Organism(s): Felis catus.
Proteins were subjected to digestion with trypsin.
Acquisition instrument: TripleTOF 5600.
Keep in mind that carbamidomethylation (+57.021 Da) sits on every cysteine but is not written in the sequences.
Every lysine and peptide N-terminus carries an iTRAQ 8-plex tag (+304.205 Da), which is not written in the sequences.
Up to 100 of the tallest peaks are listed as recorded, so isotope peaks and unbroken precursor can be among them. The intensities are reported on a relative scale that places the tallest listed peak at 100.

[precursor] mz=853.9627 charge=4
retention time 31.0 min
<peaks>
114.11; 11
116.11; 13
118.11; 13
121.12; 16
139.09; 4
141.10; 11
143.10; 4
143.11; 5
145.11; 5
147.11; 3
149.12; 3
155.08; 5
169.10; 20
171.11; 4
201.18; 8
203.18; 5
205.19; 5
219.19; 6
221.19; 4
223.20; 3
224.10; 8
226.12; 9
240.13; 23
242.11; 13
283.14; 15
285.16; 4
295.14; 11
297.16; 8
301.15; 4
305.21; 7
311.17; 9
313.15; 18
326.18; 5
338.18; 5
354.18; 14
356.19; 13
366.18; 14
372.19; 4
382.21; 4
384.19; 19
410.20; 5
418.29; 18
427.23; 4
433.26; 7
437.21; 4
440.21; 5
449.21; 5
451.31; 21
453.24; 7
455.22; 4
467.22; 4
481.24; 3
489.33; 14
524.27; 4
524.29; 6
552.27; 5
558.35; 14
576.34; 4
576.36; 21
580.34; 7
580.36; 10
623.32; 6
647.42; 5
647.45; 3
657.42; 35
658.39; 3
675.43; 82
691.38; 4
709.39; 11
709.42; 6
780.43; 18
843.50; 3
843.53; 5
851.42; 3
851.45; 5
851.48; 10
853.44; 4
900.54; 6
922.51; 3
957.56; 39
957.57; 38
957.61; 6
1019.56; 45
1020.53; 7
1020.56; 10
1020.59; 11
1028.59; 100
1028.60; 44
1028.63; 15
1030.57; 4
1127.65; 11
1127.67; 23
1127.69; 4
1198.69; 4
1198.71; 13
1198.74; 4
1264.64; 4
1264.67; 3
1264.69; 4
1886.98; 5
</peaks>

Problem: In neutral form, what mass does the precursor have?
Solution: It comes to 3411.822 Da, via (m/z − 1.00728) × 4.

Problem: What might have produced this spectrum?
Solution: LASVPAGGAVAVSAAPGSAAPAAGSTPAAAEEK
Estimated probability: 0.99

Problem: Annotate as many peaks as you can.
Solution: y1 451.31 | y2 580.36 | y3 709.39 | y4 780.43 | y5 851.48 | y6 922.51 | y7 1019.56 | y10 1264.67 | y18 1886.98 | b1 418.29 | b2 489.33 | b3 576.36 | b4 675.43 | b6 843.53 | b7 900.54 | b8 957.57 | b9 1028.60 | b10 1127.67 | b11 1198.71 | y3-H2O 691.38 | y4-NH3 2+ 382.21 | y6-NH3 2+ 453.24 | b3-H2O 558.35 | b4-H2O 657.42 | PA-CO internal 141.10 | PG internal 155.08 | PA internal 169.10 | AV internal 171.11 | PGS-H2O internal 224.10 | PAG internal 226.12 | AAP internal 240.13 | PGS internal 242.11 | PAGG internal 283.14 | GGAV internal 285.16 | AAPG internal 297.16 | AAPA internal 311.17 | APGS internal 313.15 | PAGGA internal 354.18 | PGSAA internal 384.19 | PAAAE internal 440.21 | tag ion 305.21 | reporter ion 114.11 | reporter ion 116.11 | reporter ion 118.11 | reporter ion 121.12 | y7 isotope 1020.56

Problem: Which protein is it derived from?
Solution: Large ribosomal subunit protein P2 (RPLP2, A0ABI7W5G5), residues 62 to 94.

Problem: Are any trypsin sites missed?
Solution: No site was missed.